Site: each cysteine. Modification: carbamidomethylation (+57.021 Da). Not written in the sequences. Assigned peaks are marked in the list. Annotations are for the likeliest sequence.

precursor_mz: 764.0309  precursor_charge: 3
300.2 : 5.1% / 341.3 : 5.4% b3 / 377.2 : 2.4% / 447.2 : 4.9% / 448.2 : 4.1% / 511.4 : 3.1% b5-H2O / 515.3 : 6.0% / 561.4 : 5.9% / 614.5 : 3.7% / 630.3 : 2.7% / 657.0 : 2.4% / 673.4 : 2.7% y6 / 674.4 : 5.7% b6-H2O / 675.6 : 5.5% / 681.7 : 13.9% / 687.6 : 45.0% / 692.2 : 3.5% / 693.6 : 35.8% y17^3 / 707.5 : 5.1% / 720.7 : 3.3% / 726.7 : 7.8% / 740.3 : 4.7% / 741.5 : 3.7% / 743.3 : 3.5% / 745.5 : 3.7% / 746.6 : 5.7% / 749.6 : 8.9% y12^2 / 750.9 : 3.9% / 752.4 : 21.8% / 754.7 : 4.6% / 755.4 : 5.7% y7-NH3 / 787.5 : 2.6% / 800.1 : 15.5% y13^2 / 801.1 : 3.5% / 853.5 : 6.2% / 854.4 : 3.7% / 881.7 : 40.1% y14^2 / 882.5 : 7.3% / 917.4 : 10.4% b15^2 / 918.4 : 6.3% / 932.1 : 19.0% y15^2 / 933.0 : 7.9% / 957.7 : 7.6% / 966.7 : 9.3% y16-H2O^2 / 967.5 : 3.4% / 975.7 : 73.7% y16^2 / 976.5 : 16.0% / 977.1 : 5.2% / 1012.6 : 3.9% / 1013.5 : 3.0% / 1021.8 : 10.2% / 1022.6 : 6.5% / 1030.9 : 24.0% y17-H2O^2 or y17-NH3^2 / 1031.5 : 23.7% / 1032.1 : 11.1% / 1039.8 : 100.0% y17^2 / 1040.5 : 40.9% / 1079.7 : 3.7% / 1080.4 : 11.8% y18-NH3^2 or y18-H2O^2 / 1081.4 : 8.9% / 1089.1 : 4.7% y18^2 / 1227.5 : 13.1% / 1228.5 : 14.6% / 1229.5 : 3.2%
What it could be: {"IVQSTYTDWYFNVTNSSHK": "very likely, 90%"}
Elemental formula: C104H148N26O33
Theoretical neutral mass: 2289.0702 Da
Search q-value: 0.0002
Source protein: Chalcone synthase (KP509_02G034200, A0A8T2V4K3)
Neutral mass: 2289.071 Da

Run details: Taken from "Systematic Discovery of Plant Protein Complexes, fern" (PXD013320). The sample originates from Ceratopteris richardii. Experimental condition: run type: fraction series; material: frond extract; extract: native extract, size exclusion chromatography. Peptides were produced with trypsin as the protease. The peptides were measured on Orbitrap Fusion. Fragment tolerance: 0.5 m/z.